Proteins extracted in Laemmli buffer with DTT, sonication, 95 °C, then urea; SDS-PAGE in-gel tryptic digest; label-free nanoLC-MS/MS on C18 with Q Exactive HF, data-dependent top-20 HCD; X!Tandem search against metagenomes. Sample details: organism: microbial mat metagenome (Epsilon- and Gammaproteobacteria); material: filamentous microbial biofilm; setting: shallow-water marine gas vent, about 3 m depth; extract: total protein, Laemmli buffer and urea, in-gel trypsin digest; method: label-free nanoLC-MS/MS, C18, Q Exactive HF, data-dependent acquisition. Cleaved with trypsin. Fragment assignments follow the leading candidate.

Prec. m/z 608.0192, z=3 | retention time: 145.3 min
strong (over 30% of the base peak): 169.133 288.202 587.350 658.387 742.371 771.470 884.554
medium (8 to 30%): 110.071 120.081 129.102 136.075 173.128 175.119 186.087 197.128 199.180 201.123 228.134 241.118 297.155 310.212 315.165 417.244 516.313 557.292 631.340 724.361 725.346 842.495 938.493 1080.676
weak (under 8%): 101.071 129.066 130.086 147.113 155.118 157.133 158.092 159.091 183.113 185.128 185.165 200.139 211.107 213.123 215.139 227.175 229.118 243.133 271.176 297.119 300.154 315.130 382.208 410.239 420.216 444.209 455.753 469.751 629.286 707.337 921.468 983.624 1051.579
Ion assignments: y1 +R 175.119, y2 +L 288.202, y3 +E 417.244, y4 +V 516.313, y5 +A 587.350, y6 +A 658.387, y7 +L 771.470, y8 +I 884.554, y9 +V 983.624, y10 +P 1080.676, b2 +IN 228.134, b3 +S 315.165, b5 +LE 557.292, b7 +GQ 742.371, b9 +PV 938.493, b10 +I 1051.579, y1-NH3 158.092, y2-NH3 271.176, b2-NH3 211.107, b3-H2O 297.155, b4-H2O 410.239, b7-H2O 724.361, b7-NH3 725.346, b9-NH3 921.468, a2 200.139, internal LA-CO 157.133, internal PV-CO 169.133, internal SL-CO 173.128, internal SL-H2O 183.113, internal LA 185.128, internal GQ 186.087, internal PV 197.128, internal IL-CO 199.180, internal SL 201.123, internal LE-CO 215.139, internal IL 227.175, internal VE 229.118, internal LE 243.133, internal EGQ-H2O 297.119, internal LEG 300.154, internal PVI 310.212, internal EGQ 315.130, internal GQPV 382.208, internal NSLE 444.209, Imm-Q 101.071
Candidate peptides:
1) INSLEGQPVILAAVELR	very strong
Error: -0.1 ppm | Explained intensity: 84% | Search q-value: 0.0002 | Neutral mass: 1821.036 Da | Residues the ladder does not order: I1-N2, L4-E5, G6-Q7